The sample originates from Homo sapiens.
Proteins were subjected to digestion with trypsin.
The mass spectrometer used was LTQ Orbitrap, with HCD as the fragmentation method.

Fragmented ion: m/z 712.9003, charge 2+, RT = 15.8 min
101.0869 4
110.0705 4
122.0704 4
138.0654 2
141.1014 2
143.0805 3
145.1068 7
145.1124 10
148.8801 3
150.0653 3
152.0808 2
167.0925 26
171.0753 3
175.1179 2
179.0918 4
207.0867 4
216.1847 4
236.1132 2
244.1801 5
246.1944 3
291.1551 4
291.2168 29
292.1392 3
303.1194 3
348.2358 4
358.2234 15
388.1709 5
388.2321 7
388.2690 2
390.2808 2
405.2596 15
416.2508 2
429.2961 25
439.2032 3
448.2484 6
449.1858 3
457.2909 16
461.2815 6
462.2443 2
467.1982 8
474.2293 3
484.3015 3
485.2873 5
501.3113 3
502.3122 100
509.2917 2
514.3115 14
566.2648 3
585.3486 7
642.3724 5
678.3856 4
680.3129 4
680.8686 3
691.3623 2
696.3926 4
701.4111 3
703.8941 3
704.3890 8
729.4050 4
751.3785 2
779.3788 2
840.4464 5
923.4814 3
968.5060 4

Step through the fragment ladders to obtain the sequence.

At charge 2+, a precursor m/z of 712.9003 gives a neutral mass of 1423.786 Da.

y ladder, read from the C-terminal end, beginning with water plus a proton (19.018):
y1 291.2168: +272.1990 = K(+144.10)
y2 405.2596: +114.0428 = N
y3 502.3122: +97.0526 = P
y4 696.3926: +194.0804 = H(+57.02)
y6 840.4464: +144.0538 = possibly G + S (order not shown)
y(n) 968.5060: +128.0596 = possibly Q, or A + G (order not shown)
Mass difference, last y ion to MH+: 456.29 = a mass that would fit R + R, after taking off the terminal +144.10

From the N-terminus, the b series, with one proton (1.007) as its origin:
b1 244.1801: +243.1728 = V with the terminal +144.10
b2 358.2234: +114.0433 = N
b3 457.2909: +99.0675 = V
b4 514.3115: +57.0206 = G
b5 585.3486: +71.0371 = A
b6 642.3724: +57.0238 = G
b7 729.4050: +87.0326 = S
b8 923.4814: +194.0764 = H(+57.02)
Mass difference, last b ion to MH+ minus H2O: 483.30 = a gap, left open

The match is [iTRAQ4plex]-VNVGAGSH[Carbamidomethyl]PNK[iTRAQ4plex] (calculated mass 1423.778 Da).

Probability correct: 0.90
Peak assignments:
- 502.3122: y3+
- 291.2168: y1+
- 429.2961: a3+
- 457.2909: b3+
- 358.2234: b2+
- 405.2596: y2+
- 514.3115: b4+
- 704.3890: prec-NH3++
- 388.2321: y2-NH3+
- 585.3486: b5+
- 244.1801: b1+
- 485.2873: y3-NH3+
- 642.3724: b6+
- 840.4464: y6+
- 110.0705: immonium H
- 696.3926: y4+
- 968.5060: y8+
- 678.3856: y4-H2O+
- 729.4050: b7+
- 216.1847: a1+
- 292.1392: internal H[Carbamidomethyl]P
- 484.3015: y3-H2O+
- 703.8941: prec-H2O++
- 701.4111: a7+
- 923.4814: b8+
- 462.2443: b8++